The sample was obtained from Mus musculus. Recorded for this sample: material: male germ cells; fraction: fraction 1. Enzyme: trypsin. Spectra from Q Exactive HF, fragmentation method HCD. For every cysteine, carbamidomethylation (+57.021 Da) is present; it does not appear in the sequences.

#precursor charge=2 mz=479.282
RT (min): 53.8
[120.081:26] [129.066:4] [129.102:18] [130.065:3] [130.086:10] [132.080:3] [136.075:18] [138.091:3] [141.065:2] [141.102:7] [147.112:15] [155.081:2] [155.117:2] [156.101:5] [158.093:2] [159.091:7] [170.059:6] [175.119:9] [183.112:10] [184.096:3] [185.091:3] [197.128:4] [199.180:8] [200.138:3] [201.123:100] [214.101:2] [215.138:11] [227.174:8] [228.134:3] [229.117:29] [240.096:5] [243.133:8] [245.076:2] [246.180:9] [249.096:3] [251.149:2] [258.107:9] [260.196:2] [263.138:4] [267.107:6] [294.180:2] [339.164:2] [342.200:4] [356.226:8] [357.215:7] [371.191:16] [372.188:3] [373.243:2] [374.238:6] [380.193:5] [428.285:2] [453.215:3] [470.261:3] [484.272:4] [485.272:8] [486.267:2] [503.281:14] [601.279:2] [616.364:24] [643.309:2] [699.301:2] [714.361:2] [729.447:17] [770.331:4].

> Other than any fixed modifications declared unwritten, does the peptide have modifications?
No modification to report.

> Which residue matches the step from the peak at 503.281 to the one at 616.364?
The spacing of 113.083 matches leucine or isoleucine (L/I), whose residue mass is 113.084.

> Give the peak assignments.
y1 +K = 147.11; y2 +V = 246.18; y3 +Q = 374.24; y4 +E = 503.28; y5 +L = 616.36; y6 +L = 729.45; b2 +DL = 229.12; b3 +L = 342.20; y1-H2O = 129.10; y1-NH3 = 130.09; y3-NH3 = 357.22; y4-H2O = 485.27; y6-H2O^2 = 356.23; a2 = 201.12; int LL-CO = 199.18; int QV-CO = 200.14; int LE-CO = 215.14; int LL = 227.17; int QV = 228.13; int EQ-H2O = 240.10; int LE = 243.13; int EQ = 258.11; int LEQ = 371.19; int LEQV = 470.26; int LLEQ = 484.27

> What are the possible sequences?
DLLLEQVK (99%)

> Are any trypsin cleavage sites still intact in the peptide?
The peptide contains none.

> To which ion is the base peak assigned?
That's a2 at m/z 201.123, in other words the first 2 residues (DL), charge 1+, minus CO.

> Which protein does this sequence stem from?
Protein phosphatase 1 regulatory subunit 12B (Ppp1r12b, Q8BG95), residues 171 to 178.

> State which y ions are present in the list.
y1, y2, y3, y4, y5 and y6.